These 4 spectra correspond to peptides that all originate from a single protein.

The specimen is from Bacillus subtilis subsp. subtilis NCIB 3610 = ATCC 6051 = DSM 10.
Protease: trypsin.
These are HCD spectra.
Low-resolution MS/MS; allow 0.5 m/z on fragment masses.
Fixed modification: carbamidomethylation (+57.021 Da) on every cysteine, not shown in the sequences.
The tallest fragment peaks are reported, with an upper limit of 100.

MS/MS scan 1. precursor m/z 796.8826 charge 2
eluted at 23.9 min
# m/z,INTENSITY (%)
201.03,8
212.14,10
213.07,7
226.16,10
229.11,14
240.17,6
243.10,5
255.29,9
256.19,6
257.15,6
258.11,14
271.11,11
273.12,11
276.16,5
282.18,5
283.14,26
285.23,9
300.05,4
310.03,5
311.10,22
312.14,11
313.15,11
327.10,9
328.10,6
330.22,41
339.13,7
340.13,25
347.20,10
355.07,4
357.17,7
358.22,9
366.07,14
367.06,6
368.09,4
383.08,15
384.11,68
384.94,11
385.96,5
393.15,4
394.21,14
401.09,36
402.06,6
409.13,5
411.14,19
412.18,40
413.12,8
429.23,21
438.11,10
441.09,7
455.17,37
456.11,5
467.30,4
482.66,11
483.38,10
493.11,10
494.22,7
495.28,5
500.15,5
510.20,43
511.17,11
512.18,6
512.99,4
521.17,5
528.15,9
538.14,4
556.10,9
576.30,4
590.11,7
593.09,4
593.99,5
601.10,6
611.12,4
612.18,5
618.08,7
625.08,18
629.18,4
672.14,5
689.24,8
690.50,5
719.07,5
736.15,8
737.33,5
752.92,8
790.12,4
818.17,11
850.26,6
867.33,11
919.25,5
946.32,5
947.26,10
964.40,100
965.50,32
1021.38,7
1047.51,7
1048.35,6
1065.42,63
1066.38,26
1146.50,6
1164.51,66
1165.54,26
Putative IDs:
1. TGNGVVTPNQDYAEK	high
Peaks accounted for:
| m/z | ion |
|---|---|
| 258.11 | y2-H2O |
| 273.12 | b3 |
| 276.16 | y2 |
| 313.15 | b4-NH3 |
| 330.22 | b4 |
| 347.20 | y3 |
| 401.09 | a5 |
| 411.14 | b5-H2O |
| 412.18 | b5-NH3 |
| 413.12 | b5-NH3 isotope |
| 429.23 | b5 |
| 482.66 | y8 2+ |
| 493.11 | y4-NH3 |
| 500.15 | a6 |
| 510.20 | y4 |
| 528.15 | b6 |
| 612.18 | b7-NH3 |
| 867.33 | y7 |
| 946.32 | y8-H2O |
| 964.40 | y8 |
| 965.50 | y8 isotope |
| 1047.51 | y9-H2O |
| 1065.42 | y9 |
| 1066.38 | y9 isotope |
| 1146.50 | y10-H2O |
| 1164.51 | y10 |
| 1165.54 | y10 isotope |

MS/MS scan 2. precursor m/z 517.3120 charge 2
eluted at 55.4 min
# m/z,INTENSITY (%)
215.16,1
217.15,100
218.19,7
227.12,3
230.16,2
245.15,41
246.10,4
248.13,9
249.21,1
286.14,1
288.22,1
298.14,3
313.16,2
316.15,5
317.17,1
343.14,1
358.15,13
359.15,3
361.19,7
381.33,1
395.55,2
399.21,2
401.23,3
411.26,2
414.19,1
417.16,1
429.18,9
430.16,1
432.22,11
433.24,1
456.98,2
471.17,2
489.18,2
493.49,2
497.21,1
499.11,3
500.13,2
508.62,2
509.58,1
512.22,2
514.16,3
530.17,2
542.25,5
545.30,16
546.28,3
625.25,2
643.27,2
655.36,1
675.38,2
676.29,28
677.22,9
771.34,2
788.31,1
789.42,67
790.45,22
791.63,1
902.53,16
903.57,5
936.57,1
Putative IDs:
1. MLLMLALTK	high
Peaks accounted for:
| m/z | ion |
|---|---|
| 217.15 | a2 |
| 227.12 | b2-H2O |
| 245.15 | b2 |
| 248.13 | y2 |
| 358.15 | b3 |
| 359.15 | b3 isotope |
| 361.19 | y3 |
| 432.22 | y4 |
| 433.24 | y4 isotope |
| 545.30 | y5 |
| 546.28 | y5 isotope |
| 676.29 | y6 |
| 677.22 | y6 isotope |
| 771.34 | y7-H2O |
| 789.42 | y7 |
| 790.45 | y7 isotope |
| 902.53 | y8 |
| 903.57 | y8 isotope |

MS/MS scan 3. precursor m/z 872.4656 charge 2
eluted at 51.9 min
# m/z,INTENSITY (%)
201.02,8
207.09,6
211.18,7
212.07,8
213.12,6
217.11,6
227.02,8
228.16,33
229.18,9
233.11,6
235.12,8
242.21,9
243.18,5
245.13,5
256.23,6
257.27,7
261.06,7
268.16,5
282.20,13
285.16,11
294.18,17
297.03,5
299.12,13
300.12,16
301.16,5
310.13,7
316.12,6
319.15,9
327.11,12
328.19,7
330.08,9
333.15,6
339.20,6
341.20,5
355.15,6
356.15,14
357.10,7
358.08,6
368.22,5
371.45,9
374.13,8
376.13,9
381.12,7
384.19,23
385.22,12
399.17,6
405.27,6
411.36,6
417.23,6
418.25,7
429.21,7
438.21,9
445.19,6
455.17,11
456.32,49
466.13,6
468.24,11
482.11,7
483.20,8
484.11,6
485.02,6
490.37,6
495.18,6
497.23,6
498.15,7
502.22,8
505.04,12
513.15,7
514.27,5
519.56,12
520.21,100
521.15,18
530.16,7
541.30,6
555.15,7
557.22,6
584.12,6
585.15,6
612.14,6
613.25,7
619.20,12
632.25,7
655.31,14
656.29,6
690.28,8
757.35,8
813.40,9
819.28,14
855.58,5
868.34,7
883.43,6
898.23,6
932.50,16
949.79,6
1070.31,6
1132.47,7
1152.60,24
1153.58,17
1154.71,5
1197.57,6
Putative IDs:
1. AGVVGVESLIEAVPEM[+15.9949]K	high
Peaks accounted for:
| m/z | ion |
|---|---|
| 228.16 | b3 |
| 294.18 | y2 |
| 299.12 | a4 |
| 327.11 | b4 |
| 356.15 | a5 |
| 384.19 | b5 |
| 455.17 | a6 |
| 483.20 | b6 |
| 502.22 | y4-H2O |
| 520.21 | y4 |
| 521.15 | y4 isotope |
| 619.20 | y5 |
| 690.28 | y6 |
| 819.28 | y7 |
| 932.50 | y8 |
| 1132.47 | y10 |

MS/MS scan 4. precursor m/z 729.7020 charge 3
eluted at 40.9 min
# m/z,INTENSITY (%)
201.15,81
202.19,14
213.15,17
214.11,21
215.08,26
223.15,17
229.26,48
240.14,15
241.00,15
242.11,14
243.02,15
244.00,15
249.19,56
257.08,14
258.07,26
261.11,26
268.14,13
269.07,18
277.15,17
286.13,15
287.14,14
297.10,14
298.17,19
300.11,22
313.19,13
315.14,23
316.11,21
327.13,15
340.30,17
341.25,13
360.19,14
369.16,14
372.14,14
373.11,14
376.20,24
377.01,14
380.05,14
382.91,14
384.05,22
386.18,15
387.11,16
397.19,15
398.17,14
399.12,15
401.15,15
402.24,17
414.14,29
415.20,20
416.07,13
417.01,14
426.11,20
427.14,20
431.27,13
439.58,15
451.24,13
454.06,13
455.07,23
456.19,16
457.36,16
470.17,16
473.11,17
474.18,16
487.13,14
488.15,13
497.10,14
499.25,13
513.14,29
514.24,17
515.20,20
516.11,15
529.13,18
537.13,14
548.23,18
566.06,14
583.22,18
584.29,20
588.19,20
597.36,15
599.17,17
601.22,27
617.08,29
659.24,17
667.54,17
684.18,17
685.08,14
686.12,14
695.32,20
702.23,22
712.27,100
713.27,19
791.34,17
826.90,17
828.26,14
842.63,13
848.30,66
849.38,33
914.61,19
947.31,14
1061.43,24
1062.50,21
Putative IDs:
1. DIANVSGEQIVNVGSTNIDNK	high
Peaks accounted for:
| m/z | ion |
|---|---|
| 201.15 | a2 |
| 229.26 | b2 |
| 261.11 | y2 |
| 300.11 | b3 |
| 376.20 | y3 |
| 414.14 | b4 |
| 513.14 | b5 |
| 791.34 | y7 |
| 848.30 | y8 |
| 849.38 | y8 isotope |
| 947.31 | y9 |
| 1061.43 | y10 |

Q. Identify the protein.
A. L-asparaginase 2 (ansZ, O34482).

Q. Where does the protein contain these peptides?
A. AGVVGVESLIEAVPEMK (77-93), DIANVSGEQIVNVGSTNIDNK (94-114), TGNGVVTPNQDYAEK (324-338), MLLMLALTK (353-361).

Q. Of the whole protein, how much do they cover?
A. Covered residues: 62/375 (17%).